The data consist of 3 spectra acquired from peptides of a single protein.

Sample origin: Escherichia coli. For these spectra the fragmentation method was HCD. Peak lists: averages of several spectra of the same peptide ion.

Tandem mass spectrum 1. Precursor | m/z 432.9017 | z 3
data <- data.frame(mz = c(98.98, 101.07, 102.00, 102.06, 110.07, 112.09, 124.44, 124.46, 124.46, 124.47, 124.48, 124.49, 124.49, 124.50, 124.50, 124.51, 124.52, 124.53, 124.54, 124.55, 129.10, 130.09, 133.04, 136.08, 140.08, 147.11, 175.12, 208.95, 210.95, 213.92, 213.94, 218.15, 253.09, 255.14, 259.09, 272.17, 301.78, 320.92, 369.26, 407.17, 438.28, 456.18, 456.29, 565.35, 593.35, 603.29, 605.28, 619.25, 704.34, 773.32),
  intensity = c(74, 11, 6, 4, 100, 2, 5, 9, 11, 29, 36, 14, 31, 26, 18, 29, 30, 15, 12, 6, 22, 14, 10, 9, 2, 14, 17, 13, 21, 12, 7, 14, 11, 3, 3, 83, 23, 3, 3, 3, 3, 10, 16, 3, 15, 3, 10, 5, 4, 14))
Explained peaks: {"147.11": "y1 +K", "218.15": "y2 +A", "605.28": "y5 +EEE", "704.34": "y6 +V", "369.26": "b3 +RVI", "456.29": "b4 +S", "593.35": "b5 +H", "129.10": "y1-H2O", "130.09": "y1-NH3", "438.28": "b4-H2O", "565.35": "a5", "102.06": "immonium E", "110.07": "immonium H", "112.09": "immonium R-NH3"}
Sequence: RVISHVEEEAK - 99%

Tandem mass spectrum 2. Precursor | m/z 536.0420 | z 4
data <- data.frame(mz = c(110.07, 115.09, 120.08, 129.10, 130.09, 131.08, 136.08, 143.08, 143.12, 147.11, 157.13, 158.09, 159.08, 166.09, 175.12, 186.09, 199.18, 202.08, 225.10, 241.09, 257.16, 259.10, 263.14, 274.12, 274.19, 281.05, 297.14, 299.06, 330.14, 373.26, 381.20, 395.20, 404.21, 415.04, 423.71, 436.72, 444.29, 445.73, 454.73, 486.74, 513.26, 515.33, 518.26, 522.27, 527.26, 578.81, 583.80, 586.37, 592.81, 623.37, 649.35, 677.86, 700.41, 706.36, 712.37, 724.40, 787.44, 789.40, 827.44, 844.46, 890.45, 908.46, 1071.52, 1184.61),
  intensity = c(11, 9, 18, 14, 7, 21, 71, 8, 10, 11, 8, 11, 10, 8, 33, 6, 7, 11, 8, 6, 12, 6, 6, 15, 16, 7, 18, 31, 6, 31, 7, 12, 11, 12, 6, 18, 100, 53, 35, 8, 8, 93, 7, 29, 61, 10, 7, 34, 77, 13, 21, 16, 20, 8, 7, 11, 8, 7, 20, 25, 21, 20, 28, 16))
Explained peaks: {"175.12": "y1 +R", "274.19": "y2 +V", "373.26": "y3 +V", "444.29": "y4 +A", "515.33": "y5 +A", "586.37": "y6 +A", "700.41": "y7 +N", "787.44": "y8 +S", "844.46": "y9 +G", "225.10": "b2 +SH", "381.20": "b3 +R", "297.14": "b5^2 +PD", "706.36": "b6 +I", "404.21": "b7^2 +T", "908.46": "b8 +T", "454.73": "b8^2", "1071.52": "b9 +Y", "1184.61": "b10 +L", "592.81": "b10^2", "649.35": "b11^2 +L", "677.86": "b12^2 +G", "158.09": "y1-NH3", "257.16": "y2-NH3", "827.44": "y9-NH3", "789.40": "b7-H2O", "395.20": "b7-H2O^2", "890.45": "b8-H2O", "445.73": "b8-H2O^2", "527.26": "b9-H2O^2", "583.80": "b10-H2O^2", "712.37": "b13-H2O^2", "115.09": "internal AA-CO", "143.08": "internal AA", "186.09": "internal NA", "202.08": "internal SN", "241.09": "internal GSN-H2O", "259.10": "internal GSN", "330.14": "internal GSNA", "110.07": "immonium H", "136.08": "immonium Y"}
Sequence: SHRPDITTYLLGSNAAAVVR - 99%

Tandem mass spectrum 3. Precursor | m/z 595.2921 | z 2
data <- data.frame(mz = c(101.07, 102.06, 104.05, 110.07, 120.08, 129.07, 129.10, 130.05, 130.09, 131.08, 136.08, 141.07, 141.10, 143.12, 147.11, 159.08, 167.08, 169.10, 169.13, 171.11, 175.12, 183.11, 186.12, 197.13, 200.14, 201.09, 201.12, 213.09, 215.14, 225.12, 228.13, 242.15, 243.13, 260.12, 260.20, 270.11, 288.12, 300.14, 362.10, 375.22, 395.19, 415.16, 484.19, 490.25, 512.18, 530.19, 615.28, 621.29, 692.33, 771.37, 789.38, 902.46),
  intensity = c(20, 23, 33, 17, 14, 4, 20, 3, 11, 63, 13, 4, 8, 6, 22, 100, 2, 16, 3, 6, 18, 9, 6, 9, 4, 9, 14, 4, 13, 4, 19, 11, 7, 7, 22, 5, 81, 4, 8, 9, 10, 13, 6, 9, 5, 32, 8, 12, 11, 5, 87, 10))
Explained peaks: {"147.11": "y1 +K", "260.20": "y2 +L", "375.22": "y3 +D", "490.25": "y4 +D", "621.29": "y5 +M", "692.33": "y6 +A", "789.38": "y7 +P", "395.19": "y7^2", "902.46": "y8 +L", "159.08": "b2 +SA", "288.12": "b3 +E", "129.10": "y1-H2O", "130.09": "y1-NH3", "771.37": "y7-H2O", "141.07": "b2-H2O", "270.11": "b3-H2O", "131.08": "a2", "260.12": "a3", "141.10": "internal PA-CO", "169.10": "internal PA", "201.09": "internal AE", "215.14": "internal EL-CO", "225.12": "internal EL-H2O", "243.13": "internal EL", "300.14": "internal PAM", "362.10": "internal MDD", "415.16": "internal PAMD", "530.19": "internal PAMDD", "102.06": "immonium E", "104.05": "immonium M"}
Sequence: SAELPAMDDLK - 99%

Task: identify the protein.
Universal stress protein F (uspF, P37903).

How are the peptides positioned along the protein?
RVISHVEEEAK (19-29), SAELPAMDDLK (55-65), SHRPDITTYLLGSNAAAVVR (115-134).

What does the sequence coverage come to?
Together they cover 42 out of 144 residues (29%).